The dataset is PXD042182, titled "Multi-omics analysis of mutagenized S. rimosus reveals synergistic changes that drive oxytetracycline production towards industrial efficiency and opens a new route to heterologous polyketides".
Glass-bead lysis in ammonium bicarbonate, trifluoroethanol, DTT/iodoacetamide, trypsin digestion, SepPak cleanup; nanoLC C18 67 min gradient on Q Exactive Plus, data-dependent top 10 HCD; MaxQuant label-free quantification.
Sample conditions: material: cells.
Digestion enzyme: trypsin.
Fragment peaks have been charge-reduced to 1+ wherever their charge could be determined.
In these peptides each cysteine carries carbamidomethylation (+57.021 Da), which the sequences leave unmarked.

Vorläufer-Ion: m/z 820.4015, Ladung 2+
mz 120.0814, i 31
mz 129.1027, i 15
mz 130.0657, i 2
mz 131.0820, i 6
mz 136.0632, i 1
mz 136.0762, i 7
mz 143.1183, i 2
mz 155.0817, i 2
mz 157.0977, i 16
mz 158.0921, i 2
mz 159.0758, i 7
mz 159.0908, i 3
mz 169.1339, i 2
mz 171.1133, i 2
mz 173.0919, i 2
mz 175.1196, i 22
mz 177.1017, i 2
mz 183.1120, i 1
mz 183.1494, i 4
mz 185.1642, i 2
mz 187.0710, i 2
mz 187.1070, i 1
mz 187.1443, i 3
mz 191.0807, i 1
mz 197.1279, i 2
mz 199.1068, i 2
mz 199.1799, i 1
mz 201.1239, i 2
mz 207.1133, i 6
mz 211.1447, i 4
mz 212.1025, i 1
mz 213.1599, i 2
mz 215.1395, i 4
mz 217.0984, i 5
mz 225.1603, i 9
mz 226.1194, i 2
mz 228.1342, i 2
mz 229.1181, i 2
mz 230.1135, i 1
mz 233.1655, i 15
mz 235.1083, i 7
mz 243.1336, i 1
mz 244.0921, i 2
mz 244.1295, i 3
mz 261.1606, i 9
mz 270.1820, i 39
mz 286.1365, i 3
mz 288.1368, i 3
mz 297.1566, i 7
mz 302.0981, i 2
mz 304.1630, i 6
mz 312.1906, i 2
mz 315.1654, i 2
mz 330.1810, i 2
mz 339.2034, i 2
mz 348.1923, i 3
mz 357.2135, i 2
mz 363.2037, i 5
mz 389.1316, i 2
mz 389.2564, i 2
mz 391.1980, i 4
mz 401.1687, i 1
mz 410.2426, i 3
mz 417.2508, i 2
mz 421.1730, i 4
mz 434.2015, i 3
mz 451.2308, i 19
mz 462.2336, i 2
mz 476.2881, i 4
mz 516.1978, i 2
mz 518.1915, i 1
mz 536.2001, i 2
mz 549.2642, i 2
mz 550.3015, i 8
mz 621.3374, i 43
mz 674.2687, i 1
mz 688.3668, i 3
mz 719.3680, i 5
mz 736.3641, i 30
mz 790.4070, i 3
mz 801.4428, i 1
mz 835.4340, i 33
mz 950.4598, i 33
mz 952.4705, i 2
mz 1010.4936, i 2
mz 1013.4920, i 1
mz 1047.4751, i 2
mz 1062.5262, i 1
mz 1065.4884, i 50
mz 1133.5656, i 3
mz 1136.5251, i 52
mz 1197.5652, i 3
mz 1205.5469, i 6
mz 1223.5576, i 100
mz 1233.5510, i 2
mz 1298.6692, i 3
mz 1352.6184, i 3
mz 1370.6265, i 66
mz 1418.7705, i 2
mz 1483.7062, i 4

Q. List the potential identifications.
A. GVIFSADDVDAVFER
Confidence: very high, 99%

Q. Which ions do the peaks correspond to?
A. 1223.56 = y11, 1370.63 = y12, 1136.53 = y10, 1065.49 = y9, 621.34 = y5, 270.18 = b3, 950.46 = y8, 835.43 = y7, 120.08 = immonium F, 736.36 = y6, 175.12 = y1, 451.23 = y3, 157.10 = b2, 129.10 = a2, 233.17 = internal IF-28, 261.16 = internal IF, 550.30 = y4, 159.08 = internal SA, 235.11 = internal FS, 304.16 = y2, 207.11 = internal FS-28, 131.08 = internal SA-28, 1205.55 = y11-18, 217.10 = internal FS-18, 1483.71 = y13, 421.17 = internal FSAD, 434.20 = y3-17, 1352.62 = y12-18, 348.19 = internal IFS, 389.13 = internal SADD, 171.11 = internal AV, 1047.48 = y9-18, 389.26 = a4, 143.12 = internal AV-28, 302.10 = internal ADD, 330.18 = internal IFS-18, 213.16 = internal VI, 185.16 = internal VI-28, 417.25 = b4, 158.09 = y1-17, 187.07 = internal AD, 401.17 = internal ADDV